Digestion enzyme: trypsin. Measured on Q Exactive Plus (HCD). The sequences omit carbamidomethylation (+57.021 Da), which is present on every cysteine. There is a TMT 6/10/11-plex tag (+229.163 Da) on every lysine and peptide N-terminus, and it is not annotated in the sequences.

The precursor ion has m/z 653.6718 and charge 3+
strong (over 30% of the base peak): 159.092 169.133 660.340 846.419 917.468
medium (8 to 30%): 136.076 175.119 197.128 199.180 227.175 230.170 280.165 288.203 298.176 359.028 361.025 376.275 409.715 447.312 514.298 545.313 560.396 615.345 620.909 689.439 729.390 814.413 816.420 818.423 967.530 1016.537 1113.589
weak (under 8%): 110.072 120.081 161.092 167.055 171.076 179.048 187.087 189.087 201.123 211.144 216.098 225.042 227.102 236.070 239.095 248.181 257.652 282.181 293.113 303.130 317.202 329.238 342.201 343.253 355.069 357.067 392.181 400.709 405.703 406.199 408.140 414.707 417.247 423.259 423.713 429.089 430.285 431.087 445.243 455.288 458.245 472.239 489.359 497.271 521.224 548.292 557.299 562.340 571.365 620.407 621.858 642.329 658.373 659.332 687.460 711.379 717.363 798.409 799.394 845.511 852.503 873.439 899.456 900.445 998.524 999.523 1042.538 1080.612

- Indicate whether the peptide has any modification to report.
  No modifications to list.

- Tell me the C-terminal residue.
  Arginine [R].

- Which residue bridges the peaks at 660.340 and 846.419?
  Here the gap is 186.079, a match for tryptophan (W) with its residue mass of 186.079.

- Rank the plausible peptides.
  SLDDWPVTSNTPELR
Confidence: very high

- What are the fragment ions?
  imm W: 159.092
internal TS-CO: 161.092
internal PV-CO: 169.133
internal TS-H2O: 171.076
y1: 175.119
internal TS: 189.087
internal PV: 197.128
internal VT: 201.123
internal NT: 216.098
internal PE: 227.102
whole tag: 230.170
y4++: 257.652
internal PVT-H2O: 280.165
y2: 288.203
internal PVT: 298.176
internal TSN: 303.130
b1: 317.202
y3: 417.247
b2: 430.285
y12+++: 472.239
y4-NH3: 497.271
y4: 514.298
b3: 545.313
y10-H2O++: 548.292
y10++: 557.299
y5: 615.345
b4-H2O: 642.329
b4: 660.340
y6-H2O: 711.379
y6: 729.390
y7-H2O: 798.409
y7-NH3: 799.394
y7: 816.420
a5: 818.423
b5: 846.419
y8-H2O: 899.456
y8-NH3: 900.445
y8: 917.468
y9-H2O: 998.524
y9-H2O M+1: 999.523
y9: 1016.537
b7: 1042.538
y10: 1113.589